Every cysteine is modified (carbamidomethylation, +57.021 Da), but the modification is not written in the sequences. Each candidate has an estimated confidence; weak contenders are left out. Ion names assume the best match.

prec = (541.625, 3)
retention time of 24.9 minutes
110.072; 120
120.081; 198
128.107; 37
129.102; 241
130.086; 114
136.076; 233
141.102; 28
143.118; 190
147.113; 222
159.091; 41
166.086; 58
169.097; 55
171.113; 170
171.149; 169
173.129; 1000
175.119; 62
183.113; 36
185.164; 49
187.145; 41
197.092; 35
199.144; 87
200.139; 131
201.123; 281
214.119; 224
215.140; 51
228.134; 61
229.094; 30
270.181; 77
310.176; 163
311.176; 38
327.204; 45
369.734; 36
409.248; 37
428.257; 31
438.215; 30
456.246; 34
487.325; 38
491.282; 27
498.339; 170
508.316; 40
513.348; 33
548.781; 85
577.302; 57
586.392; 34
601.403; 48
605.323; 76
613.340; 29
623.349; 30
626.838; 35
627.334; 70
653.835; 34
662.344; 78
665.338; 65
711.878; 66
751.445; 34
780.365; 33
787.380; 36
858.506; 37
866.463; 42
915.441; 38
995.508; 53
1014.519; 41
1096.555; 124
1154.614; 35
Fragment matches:
m/z 129.102: y1-H2O+
m/z 130.086: y1-NH3+
m/z 136.076: imm(Y)
m/z 147.113: y1+
m/z 171.149: internal VV-CO
m/z 173.129: a2+
m/z 183.113: b2-H2O+
m/z 187.145: internal LT-CO
m/z 199.144: internal VV
m/z 200.139: internal NL-CO
m/z 201.123: b2+
m/z 214.119: internal VN
m/z 215.140: internal LT
m/z 228.134: internal NL
m/z 310.176: y2+
m/z 327.204: internal LVN
m/z 409.248: y3+
m/z 491.282: y4-NH3+
m/z 508.316: y4+
m/z 548.781: y9++
m/z 605.323: y10++
m/z 623.349: y5+
m/z 653.835: y11-NH3++
m/z 662.344: y11++
m/z 711.878: y12++
m/z 866.463: y7+
m/z 995.508: y8+
m/z 1096.555: y9+
Peptide candidates:
* SLVNLTEDKDVVYK | 99%
Formula: C72H119N17O25 | Explained intensity: 64% | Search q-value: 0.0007 | Protein: Clathrin heavy chain (CHC1, P22137) | Protein positions: 723-736 | Measured neutral mass: 1621.853 Da | Cleavage: one end was not made by the enzyme

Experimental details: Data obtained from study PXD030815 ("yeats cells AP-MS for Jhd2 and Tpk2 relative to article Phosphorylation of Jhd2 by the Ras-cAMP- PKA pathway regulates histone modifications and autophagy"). Source species: Saccharomyces cerevisiae. The sample: material: affinity-purified protein complexes from cell lysate; medium: YPD rich medium; time: grown to OD600 1.0; extract: anti-FLAG or IgG bead affinity purification, on-bead trypsin digest. The proteins were cleaved with trypsin. Instrument = Q Exactive HF; fragmentation = HCD.